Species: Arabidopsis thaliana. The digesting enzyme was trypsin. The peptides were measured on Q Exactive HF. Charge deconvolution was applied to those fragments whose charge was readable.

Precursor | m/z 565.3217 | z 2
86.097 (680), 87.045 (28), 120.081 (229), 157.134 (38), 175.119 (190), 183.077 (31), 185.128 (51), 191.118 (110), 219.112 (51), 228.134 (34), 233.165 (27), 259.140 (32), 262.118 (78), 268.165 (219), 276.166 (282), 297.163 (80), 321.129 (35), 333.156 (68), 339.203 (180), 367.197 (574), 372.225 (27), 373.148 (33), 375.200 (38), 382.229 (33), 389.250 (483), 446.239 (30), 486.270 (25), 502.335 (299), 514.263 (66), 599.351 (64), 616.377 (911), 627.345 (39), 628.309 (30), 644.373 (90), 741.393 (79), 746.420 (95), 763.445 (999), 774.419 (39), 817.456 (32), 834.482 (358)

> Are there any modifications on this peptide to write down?
Yes - cyclisation to pyroglutamate on the N-terminus.

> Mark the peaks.
m/z 175.119: y1 +R
m/z 276.166: y2 +T
m/z 389.250: y3 +I
m/z 502.335: y4 +I
m/z 616.377: y5 +N
m/z 763.445: y6 +F
m/z 382.229: y6++
m/z 834.482: y7 +A
m/z 183.077: b2 +(pyro)-QA
m/z 367.197: b4 +LA
m/z 514.263: b5 +F
m/z 628.309: b6 +N
m/z 741.393: b7 +I
m/z 259.140: y2-NH3
m/z 372.225: y3-NH3
m/z 599.351: y5-NH3
m/z 746.420: y6-NH3
m/z 817.456: y7-NH3
m/z 268.165: a3
m/z 339.203: a4
m/z 486.270: a5
m/z 157.134: internal-AL-CO
m/z 185.128: internal-AL
m/z 191.118: internal-AF-CO
m/z 219.112: internal-AF
m/z 228.134: internal-NI
m/z 262.118: internal-FN
m/z 333.156: internal-AFN
m/z 375.200: internal-FNI
m/z 446.239: internal-LAFN
m/z 86.097: immonium L/I
m/z 120.081: immonium F

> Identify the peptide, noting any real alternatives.
(pyro)-QALAFNIITR (almost certain)

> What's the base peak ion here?
Peak m/z 763.445 -> y6: the last 6 residues (FNIITR), charge 1+.

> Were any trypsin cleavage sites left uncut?
No missed sites.